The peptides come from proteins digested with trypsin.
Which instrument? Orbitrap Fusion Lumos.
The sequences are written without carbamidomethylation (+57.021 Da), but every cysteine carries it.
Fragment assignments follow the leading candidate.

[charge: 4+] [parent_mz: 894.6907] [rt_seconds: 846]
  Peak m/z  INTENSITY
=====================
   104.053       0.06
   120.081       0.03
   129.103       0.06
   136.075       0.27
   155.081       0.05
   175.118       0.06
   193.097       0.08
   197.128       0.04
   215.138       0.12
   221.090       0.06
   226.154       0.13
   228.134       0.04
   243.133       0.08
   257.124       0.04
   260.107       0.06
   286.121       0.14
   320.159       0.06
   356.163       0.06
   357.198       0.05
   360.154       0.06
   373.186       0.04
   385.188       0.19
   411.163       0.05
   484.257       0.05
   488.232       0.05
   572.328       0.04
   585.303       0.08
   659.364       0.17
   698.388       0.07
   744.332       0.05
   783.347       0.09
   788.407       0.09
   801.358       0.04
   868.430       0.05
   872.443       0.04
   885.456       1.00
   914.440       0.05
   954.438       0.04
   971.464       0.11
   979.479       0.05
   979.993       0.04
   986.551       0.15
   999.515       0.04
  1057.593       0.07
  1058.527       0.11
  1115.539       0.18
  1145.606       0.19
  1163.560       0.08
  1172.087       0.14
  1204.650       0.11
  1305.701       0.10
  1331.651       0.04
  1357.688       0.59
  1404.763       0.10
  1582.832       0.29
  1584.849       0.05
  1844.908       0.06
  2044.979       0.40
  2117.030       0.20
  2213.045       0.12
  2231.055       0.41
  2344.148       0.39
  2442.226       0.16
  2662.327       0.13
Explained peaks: imm M = 104.053, imm F = 120.081, imm Y = 136.075, y1 = 175.118, internal-GY-CO = 193.097, a2 = 215.138, internal-GY = 221.090, internal-PK = 226.154, internal-LN = 228.134, b2 = 243.133, internal-QQ = 257.124, internal-MQ = 260.107, internal-GYV = 320.159, b3-H2O = 356.163, internal-PDF = 360.154, y4 = 572.328, internal-PKPDF = 585.303, y5 = 659.364, internal-PKPDFI = 698.388, b6 = 744.332, b7-H2O = 783.347, y6 = 788.407, b7 = 801.358, y7-NH3 = 868.430, y7 = 885.456, b8 = 914.440, b9-NH3 = 954.438, b9 = 971.464, y16++ = 979.479, y18++ = 1058.527, y19++ = 1115.539, y9 = 1145.606, y20-NH3++ = 1163.560, y20++ = 1172.087, y23++ = 1331.651, y11 = 1357.688, y13 = 1582.832, y17 = 2044.979, y19-NH3 = 2213.045, y21 = 2442.226, y23 = 2662.327
Suggested sequence: ELMQQNGIGYVLNASNTCPKPDFIPESHFLR
Match confidence: 0.99
Other possibilities: n/a
Mods: only the fixed ones
Elemental formula: C158H243N43O48S2
Theoretical neutral mass: 3574.7337 Da
Precursor error: -0.0 ppm
Intensity explained: 69%
Bond coverage: 19 of 30